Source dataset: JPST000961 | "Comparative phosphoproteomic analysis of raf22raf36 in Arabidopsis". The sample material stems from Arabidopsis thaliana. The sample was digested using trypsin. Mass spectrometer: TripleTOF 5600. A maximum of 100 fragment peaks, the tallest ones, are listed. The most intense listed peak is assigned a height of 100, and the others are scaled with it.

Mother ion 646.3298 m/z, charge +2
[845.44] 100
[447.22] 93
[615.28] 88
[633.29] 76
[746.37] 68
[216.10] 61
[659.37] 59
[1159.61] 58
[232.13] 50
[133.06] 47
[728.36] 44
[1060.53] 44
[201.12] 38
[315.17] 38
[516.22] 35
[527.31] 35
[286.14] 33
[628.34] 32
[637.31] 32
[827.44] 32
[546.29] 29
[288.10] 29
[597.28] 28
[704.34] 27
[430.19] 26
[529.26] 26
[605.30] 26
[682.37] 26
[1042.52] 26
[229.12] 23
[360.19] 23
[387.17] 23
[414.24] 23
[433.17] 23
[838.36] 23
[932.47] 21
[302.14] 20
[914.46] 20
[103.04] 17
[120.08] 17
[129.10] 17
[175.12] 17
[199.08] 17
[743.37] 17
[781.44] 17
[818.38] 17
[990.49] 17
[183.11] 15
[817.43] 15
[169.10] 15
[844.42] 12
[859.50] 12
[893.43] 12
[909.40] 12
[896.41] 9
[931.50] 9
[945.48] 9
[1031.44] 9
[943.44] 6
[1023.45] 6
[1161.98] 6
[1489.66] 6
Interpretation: DLGM(+15.99)TVLVSQVN
Chance of being right: 0.99
Could also be: none
Chemical formula: C54H94N14O20S; Theoretical neutral mass: 1290.6490 Da; Precursor error: -3.0 ppm; Bonds covered: 8 of 11; Observed mass: 1290.645 Da
Identified fragments:
133.06: y1
216.10: int. SQ
232.13: y2
286.14: b3
315.17: int. VSQ
360.19: y3
430.19: y4-NH3
433.17: b4
447.22: y4
516.22: b5-H2O
529.26: y5-NH3
546.29: y5
605.30: a6
615.28: b6-H2O
633.29: b6
637.31: precursor-H2O 2+
659.37: y6
728.36: b7-H2O
746.37: b7
827.44: b8-H2O
845.44: b8
859.50: y8
914.46: b9-H2O
932.47: b9
1042.52: b10-H2O
1060.53: b10
1159.61: b11